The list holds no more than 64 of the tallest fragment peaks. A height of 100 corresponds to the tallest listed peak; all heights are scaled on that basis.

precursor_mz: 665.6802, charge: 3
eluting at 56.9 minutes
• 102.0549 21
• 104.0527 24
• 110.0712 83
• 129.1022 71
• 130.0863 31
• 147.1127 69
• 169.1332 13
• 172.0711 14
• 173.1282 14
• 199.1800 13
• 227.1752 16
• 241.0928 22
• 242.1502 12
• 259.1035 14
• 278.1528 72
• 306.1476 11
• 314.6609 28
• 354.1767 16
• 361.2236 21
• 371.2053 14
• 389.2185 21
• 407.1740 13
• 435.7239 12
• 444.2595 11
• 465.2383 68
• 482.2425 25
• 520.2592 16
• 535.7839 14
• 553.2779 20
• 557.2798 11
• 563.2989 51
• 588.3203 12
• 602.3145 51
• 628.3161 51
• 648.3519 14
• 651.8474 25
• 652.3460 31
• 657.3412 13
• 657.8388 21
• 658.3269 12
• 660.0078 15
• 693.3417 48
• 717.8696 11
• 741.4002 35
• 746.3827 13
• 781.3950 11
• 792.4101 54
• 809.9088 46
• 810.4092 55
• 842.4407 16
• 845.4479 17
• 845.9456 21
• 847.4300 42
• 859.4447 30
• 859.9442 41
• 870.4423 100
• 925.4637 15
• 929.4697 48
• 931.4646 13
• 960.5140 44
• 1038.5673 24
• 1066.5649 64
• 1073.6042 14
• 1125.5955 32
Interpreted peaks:
ion	m/z
y1	147.1127
y2	278.1528
y6	693.3417
y7	792.4101
y8	929.4697
y8(2+)	465.2383
y10	1125.5955
y10(2+)	563.2989
b5	557.2798
b6	628.3161
b6(2+)	314.6609
b7	741.4002
b7(2+)	371.2053
b8	870.4423
b8(2+)	435.7239
b10	1066.5649
b11(2+)	602.3145
b12(2+)	651.8474
b14(2+)	781.3950
b15(2+)	809.9088
b16(2+)	859.4447
y1-H2O	129.1022
y1-NH3	130.0863
b6-NH3(2+)	306.1476
a10	1038.5673
parent-NH3(3+)	660.0078
immonium E	102.0549
immonium M	104.0527
immonium H	110.0712
b12(2+) 13C	652.3460
b15(2+) 13C	810.4092
b16(2+) 13C	859.9442
Assignment: SRGQQAIEPVHVMQGVMK
Probability: 99%
Other contenders: none
Mods: none | Calculated monoisotopic mass: 1994.0190 Da | Precursor mass error: -0.1 ppm | Bond coverage: 11 of 17

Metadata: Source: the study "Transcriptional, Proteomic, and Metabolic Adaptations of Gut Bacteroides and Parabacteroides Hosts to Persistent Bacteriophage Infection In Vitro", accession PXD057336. Peptides were generated by digestion with trypsin. Measured on Orbitrap Exploris 480 (HCD).